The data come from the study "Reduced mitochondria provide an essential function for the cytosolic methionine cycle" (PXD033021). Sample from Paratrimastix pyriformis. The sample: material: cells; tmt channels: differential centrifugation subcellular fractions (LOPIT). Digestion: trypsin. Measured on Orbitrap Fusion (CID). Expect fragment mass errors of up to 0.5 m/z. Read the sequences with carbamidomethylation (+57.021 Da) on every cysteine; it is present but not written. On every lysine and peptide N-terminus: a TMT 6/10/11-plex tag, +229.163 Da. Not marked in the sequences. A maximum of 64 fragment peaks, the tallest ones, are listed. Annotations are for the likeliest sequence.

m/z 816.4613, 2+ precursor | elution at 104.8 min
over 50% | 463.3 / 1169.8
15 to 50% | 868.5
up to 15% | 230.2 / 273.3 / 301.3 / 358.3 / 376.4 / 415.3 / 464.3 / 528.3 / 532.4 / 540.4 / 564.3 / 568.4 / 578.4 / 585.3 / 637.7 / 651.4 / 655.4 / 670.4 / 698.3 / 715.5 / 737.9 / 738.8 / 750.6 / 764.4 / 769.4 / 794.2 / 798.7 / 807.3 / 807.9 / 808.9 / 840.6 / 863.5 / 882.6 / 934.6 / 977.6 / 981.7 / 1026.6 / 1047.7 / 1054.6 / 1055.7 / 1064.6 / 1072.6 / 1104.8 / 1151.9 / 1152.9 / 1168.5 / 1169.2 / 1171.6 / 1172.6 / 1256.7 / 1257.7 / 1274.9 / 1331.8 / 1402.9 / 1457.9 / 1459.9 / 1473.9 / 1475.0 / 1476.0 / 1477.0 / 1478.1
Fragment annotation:
301.3: b1
376.4: y1
463.3: y2
464.3: y2 M+1
540.4: a4
568.4: b4
578.4: y3
655.4: b5
764.4: y4
769.4: b6
807.3: p-18(2+)
840.6: a7
863.5: y5
868.5: b7
977.6: y6
1054.6: b8
1055.7: b8 M+1
1064.6: y7
1169.8: b9
1274.9: y9
1331.8: y10
Ranking:
1. AGPLSNVWN(+0.98)SK [0.99]
Mass error: -0.2 ppm | Intensity explained: 69% | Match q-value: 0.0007 | Source protein: dihydropyrimidine dehydrogenase (NADP(+)) (PAPYR_2780, A0ABQ8UP25) | Species: Paratrimastix pyriformis | Neutral mass: 1630.908 Da